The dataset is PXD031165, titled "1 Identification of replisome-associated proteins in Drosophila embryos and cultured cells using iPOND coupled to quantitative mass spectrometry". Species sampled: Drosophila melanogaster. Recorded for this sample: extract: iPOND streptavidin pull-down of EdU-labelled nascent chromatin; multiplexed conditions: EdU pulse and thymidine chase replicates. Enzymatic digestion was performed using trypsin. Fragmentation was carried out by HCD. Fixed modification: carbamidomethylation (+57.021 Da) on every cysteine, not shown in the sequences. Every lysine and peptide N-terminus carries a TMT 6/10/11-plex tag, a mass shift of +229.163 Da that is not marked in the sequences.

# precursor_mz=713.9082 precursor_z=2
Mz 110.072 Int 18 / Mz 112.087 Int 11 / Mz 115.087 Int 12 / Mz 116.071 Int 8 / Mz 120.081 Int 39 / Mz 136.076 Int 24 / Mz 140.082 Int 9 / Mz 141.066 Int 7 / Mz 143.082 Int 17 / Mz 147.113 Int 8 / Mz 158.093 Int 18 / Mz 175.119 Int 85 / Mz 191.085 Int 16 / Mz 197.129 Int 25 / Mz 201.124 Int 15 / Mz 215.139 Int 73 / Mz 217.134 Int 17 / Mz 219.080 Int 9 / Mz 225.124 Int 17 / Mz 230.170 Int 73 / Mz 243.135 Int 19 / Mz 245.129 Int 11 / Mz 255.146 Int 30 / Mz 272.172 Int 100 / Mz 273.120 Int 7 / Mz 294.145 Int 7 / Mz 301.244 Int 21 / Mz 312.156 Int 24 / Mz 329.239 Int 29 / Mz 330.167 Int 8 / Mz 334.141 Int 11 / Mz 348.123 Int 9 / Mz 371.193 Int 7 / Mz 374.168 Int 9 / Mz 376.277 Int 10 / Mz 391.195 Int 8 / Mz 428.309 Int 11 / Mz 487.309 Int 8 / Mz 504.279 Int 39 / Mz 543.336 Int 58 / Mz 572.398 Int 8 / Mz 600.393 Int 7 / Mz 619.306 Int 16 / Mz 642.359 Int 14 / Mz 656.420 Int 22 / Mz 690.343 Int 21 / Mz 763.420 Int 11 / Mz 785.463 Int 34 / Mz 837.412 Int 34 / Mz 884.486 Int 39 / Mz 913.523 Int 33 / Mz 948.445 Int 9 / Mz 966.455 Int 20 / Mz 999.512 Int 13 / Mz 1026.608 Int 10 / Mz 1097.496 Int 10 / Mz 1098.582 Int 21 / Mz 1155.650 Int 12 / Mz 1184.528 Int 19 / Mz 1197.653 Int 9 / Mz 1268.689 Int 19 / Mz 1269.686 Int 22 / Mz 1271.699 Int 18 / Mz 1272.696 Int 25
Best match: VVDIEQLEPR (99%)
Modifications: only the fixed ones | Precursor error: -0.8 ppm | Share of listed intensity explained: 55% | Backbone bonds with an ion: 9 of 9 | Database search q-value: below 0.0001 | Precursor neutral mass: 1425.802 Da | Order not fixed by the main ion series: none
Fragment assignments:
- immonium R-NH3, 112.087
- y1-NH3+, 158.093
- y1+, 175.119
- internal IE-CO, 215.139
- internal IE-H2O, 225.124
- intact tag, 230.170
- internal IE, 243.135
- y2-NH3+, 255.146
- y2+, 272.172
- a1+, 301.244
- b1+, 329.239
- internal IEQ, 371.193
- b2+, 428.309
- b3+, 543.336
- y5+, 642.359
- b4+, 656.420
- b5+, 785.463
- y7+, 884.486
- b6+, 913.523
- y8+, 999.512
- b7+, 1026.608
- y9+, 1098.582
- b8+, 1155.650